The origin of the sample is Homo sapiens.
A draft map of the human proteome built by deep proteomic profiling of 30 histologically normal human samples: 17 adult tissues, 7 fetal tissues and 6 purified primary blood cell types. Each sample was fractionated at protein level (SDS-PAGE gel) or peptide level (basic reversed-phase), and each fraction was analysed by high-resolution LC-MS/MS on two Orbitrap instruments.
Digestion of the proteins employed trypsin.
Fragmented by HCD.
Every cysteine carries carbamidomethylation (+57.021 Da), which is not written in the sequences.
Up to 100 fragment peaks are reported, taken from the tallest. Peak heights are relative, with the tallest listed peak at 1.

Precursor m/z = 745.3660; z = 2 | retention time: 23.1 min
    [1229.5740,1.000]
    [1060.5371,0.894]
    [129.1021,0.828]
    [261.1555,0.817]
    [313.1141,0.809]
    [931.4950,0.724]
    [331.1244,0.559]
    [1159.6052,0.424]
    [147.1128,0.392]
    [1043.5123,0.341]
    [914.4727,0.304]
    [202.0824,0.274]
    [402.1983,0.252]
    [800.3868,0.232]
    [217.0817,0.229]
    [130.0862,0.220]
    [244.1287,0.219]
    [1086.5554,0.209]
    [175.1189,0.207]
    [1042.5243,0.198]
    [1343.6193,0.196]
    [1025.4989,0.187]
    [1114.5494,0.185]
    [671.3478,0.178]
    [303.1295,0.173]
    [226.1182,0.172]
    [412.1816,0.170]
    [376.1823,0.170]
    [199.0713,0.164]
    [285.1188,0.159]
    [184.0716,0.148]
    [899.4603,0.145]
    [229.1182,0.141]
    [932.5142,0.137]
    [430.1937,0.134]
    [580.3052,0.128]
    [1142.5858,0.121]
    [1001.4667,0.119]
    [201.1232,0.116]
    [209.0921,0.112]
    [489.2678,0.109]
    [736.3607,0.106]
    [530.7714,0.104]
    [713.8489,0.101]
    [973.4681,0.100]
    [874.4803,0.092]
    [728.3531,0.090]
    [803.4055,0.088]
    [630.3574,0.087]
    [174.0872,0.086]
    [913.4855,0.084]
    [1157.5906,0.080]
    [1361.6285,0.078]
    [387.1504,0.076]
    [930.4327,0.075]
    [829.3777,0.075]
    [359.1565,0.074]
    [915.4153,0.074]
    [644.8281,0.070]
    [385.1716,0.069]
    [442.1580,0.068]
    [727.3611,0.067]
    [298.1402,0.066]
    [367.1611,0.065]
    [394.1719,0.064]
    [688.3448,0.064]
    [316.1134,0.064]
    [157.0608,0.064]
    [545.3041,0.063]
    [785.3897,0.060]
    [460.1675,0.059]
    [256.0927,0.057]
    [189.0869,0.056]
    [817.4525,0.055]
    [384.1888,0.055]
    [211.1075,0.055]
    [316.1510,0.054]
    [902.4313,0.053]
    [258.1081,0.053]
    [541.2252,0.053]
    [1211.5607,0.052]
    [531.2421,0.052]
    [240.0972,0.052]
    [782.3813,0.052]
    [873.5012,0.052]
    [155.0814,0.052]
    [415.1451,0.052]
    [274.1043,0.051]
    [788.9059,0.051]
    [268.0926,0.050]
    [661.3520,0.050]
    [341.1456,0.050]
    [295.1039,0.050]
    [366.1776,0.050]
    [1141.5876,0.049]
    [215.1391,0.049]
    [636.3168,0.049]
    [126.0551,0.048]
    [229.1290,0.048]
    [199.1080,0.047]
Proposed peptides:
#1 GGSEVEGGRTALDNK	99%
Formula: C59H100N20O25
Calculated mass: 1488.7168 Da
Precursor error: +0.4 ppm
Observed mass: 1488.717 Da
Peaks accounted for:
b13	1229.5740
y10	1060.5371
y1-H2O	129.1021
y2	261.1555
b4-H2O	313.1141
y9	931.4950
b4	331.1244
y11	1159.6052
y1	147.1128
y10-NH3	1043.5123
y9-NH3	914.4727
b3	202.0824
a5	402.1983
internal-SE	217.0817
y1-NH3	130.0862
y2-NH3	244.1287
a12	1086.5554
y10-H2O	1042.5243
b14	1343.6193
b12	1114.5494
a4	303.1295
b5-H2O	412.1816
y3	376.1823
internal-SE-H2O	199.0713
b3-H2O	184.0716
internal-EV	229.1182
b5	430.1937
y11²⁺	580.3052
y11-NH3	1142.5858
b11	1001.4667
internal-EV-CO	201.1232
y4	489.2678
precursor-H2O²⁺	736.3607
y10²⁺	530.7714
a11	973.4681
y8	874.4803
a3	174.0872
y9-H2O	913.4855
b10	930.4327
b9	829.3777
y3-NH3	359.1565
y12²⁺	644.8281
internal-SEV-H2O	298.1402
y13²⁺	688.3448
internal-GSE-H2O	256.0927
internal-SE-CO	189.0869
y7	817.4525
internal-EV-H2O	211.1075
internal-SEV	316.1510
a10	902.4313
b6-H2O	541.2252
b13-H2O	1211.5607
internal-GSE	274.1043
y6	661.3520
y11-H2O	1141.5876
y12-NH3²⁺	636.3168